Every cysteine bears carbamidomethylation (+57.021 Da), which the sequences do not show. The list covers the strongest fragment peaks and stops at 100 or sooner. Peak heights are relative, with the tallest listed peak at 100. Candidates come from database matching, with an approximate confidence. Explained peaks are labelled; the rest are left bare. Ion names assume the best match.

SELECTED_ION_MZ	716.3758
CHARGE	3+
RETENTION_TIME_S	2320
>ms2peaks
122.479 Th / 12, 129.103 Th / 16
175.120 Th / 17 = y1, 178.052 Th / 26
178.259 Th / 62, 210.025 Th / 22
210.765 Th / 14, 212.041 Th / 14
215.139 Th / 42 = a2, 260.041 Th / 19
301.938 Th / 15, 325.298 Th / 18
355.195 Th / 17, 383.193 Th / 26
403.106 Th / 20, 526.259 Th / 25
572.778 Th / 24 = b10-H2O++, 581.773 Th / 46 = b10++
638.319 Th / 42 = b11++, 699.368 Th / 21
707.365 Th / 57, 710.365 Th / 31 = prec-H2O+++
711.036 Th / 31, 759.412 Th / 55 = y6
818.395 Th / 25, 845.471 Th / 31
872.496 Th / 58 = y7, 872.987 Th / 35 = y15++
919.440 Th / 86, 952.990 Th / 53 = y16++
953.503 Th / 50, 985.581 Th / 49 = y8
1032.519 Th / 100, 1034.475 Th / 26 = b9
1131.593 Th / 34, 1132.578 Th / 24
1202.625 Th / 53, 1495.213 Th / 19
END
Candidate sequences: {"ELCGPRPSHQLLTNQLQR": "90%"}
PTMs: only the fixed ones; Chemical formula: C90H151N31O28S; Precursor mass error: -0.5 ppm; Explained intensity: 36%; Backbone bonds with an ion: 7 of 17; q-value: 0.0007; Protein match: THO complex subunit 5 homolog (Thoc5, Q8BKT7); Location: 611-628; Species: Mus musculus; Stretches of unproven order: E1-L2, G4-H9, T13-Q17

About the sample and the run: The material is from Mus musculus. Sample details: material: testis; time: 4 weeks postnatal; extract: 80S ribosome (monosome) proteins. The protease used was trypsin. Peptides were fragmented with HCD and the spectra were recorded on Orbitrap Fusion Lumos.